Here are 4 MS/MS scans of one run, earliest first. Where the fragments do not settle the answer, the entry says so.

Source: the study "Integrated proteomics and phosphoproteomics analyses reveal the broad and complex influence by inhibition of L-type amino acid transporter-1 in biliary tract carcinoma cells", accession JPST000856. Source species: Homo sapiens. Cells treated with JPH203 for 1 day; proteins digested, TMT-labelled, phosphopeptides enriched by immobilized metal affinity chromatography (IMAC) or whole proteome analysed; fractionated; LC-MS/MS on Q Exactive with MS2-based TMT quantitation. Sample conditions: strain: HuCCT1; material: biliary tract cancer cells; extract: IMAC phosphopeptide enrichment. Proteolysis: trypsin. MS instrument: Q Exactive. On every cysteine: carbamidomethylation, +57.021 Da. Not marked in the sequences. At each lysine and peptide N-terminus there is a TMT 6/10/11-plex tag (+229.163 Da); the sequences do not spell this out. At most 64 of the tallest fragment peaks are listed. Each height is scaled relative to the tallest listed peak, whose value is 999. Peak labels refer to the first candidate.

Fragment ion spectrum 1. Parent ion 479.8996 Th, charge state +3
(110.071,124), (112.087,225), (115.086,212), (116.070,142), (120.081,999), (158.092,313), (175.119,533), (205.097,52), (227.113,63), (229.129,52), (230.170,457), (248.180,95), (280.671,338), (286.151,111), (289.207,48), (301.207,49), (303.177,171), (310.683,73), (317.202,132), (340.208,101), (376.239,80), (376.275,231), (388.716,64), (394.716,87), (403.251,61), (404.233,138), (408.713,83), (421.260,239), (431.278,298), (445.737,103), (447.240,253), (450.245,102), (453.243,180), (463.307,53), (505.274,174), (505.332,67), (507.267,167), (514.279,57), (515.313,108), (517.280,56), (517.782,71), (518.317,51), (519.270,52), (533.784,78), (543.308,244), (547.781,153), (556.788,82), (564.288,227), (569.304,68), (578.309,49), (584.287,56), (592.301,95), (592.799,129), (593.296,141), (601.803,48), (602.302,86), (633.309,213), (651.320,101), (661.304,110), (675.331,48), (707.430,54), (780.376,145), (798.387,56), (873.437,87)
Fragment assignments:
y1 +R	175.119
y3 +GA	303.177
y4 +F	450.245
y5 +G	507.267
y6 +G	564.288
b1 +S	317.202
b2 +S	404.233
b3 2+ +R	280.671
y1-NH3	158.092
y2-NH3	229.129
y3-NH3	286.151
y7-H3PO4	633.309
y8-H3PO4	780.376
b3-NH3	543.308
b5-H3PO4 2+	388.716
b7-H3PO4 2+	445.737
b8-H3PO4 2+	519.270
b9-H3PO4 2+	547.781
a1	289.207
a2	376.239
precursor-H3PO4 3+	447.240
internal GF	205.097
immonium R-NH3	112.087
immonium F	120.081
intact tag	230.170
Ranked matches:
#1 SSRFS[+79.9663]GGFGAR [98%]

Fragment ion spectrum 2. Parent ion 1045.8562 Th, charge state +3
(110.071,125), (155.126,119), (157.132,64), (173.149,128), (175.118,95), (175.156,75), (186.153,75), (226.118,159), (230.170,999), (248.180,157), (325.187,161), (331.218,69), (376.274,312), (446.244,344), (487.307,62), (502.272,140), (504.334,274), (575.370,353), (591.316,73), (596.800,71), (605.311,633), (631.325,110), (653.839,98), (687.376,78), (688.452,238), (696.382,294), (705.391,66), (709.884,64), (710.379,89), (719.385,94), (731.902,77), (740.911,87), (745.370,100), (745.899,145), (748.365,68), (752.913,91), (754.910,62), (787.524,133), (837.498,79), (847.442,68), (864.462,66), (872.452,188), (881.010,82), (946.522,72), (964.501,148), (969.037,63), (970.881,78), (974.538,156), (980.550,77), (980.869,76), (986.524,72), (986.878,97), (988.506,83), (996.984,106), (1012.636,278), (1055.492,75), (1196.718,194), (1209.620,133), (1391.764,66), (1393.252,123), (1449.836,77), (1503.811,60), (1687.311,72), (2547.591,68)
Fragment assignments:
y1 +K	376.274
y2 +Q	504.334
y3 +A	575.370
y4 +L	688.452
y5 +V	787.524
y7 +PQ	1012.636
y9 +PS	1196.718
b1 +T	331.218
b2 +D	446.244
b5 +SQS	748.365
b6 +V	847.442
b7 2+ +R	502.272
y2-NH3	487.307
y12-H3PO4	1449.836
b9-H3PO4	1209.620
b9-H3PO4 2+	605.311
b10-H3PO4 2+	653.839
b11-H3PO4 2+	710.379
b12-H3PO4 2+	745.899
internal PQ	226.118
internal PQV	325.187
immonium H	110.071
intact tag	230.170
Ranked matches:
#1 TDSQSVRHS[+79.9663]PIAPSS[+79.9663]PSPQVLAQK [85%]
#2 TDSQSVRHS[+79.9663]PIAPS[+79.9663]SPSPQVLAQK [15%]

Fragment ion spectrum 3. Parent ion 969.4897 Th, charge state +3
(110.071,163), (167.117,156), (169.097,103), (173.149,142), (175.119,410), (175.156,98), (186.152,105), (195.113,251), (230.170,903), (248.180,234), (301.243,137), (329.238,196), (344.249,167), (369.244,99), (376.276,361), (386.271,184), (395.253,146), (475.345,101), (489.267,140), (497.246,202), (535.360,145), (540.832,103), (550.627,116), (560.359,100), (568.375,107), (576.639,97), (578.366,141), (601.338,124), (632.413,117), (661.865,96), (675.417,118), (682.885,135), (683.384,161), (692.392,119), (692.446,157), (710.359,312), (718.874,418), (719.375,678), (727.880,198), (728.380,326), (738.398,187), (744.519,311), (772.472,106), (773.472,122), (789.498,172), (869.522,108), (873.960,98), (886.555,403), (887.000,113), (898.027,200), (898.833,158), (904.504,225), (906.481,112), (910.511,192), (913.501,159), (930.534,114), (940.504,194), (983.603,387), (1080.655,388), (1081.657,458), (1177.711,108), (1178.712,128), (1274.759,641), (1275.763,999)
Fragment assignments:
y1 +R	175.119
y6	692.446
y7 +P	789.498
y7 2+	395.253
y8 +P	886.555
y9 +P	983.603
y10 +P	1080.655
y10 2+	540.832
y11 +P	1177.711
y12 +P	1274.759
b1 +R	386.271
y5-NH3	578.366
y6-NH3	675.417
y7-NH3	772.472
y8-NH3	869.522
b3-H3PO4	568.375
internal PQRD	497.246
intact tag	230.170
y10 isotope	1081.657
y11 isotope	1178.712
y12 isotope	1275.763
Ranked matches:
#1 RLS[+79.9663]SSES[+79.9663]PQRDPPPPPPPPPLLR [20%]
#2 RLS[+79.9663]SS[+79.9663]ESPQRDPPPPPPPPPLLR [20%]
#3 RLSS[+79.9663]SES[+79.9663]PQRDPPPPPPPPPLLR [15%]
#4 RLSSS[+79.9663]ES[+79.9663]PQRDPPPPPPPPPLLR [15%]

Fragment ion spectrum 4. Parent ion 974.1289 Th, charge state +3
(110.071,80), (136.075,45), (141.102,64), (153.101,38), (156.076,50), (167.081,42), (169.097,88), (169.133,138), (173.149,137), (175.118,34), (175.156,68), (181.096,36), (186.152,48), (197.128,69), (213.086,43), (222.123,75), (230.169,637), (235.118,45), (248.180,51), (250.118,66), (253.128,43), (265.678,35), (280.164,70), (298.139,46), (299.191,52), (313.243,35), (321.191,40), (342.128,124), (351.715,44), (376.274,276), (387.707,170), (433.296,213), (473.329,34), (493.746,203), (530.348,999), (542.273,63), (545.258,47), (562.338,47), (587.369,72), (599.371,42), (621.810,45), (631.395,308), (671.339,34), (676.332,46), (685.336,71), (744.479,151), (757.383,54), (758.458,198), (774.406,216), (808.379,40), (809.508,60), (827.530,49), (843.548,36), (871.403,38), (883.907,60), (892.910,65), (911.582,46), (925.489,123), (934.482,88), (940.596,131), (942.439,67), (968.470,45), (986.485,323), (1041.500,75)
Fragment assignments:
y1 +K	376.274
y2 +G	433.296
y3 +P	530.348
y3 2+	265.678
y4 +T	631.395
y5 +L	744.479
y6 +V	843.548
y7 +P	940.596
b4	774.406
b4 2+	387.707
b3-H2O 2+	321.191
b4-NH3	757.383
b6-H3PO4	986.485
b6-H3PO4 2+	493.746
b7-H3PO4 2+	542.273
b10-H3PO4 2+	685.336
internal PA-CO	141.102
internal PA	169.097
internal PV-CO	169.133
internal PV	197.128
intact tag	230.169
Ranked matches:
#1 SRWDET[+79.9663]PASQMGGST[+79.9663]PVLTPGK [70%]
#2 SRWDET[+79.9663]PASQMGGS[+79.9663]TPVLTPGK [25%]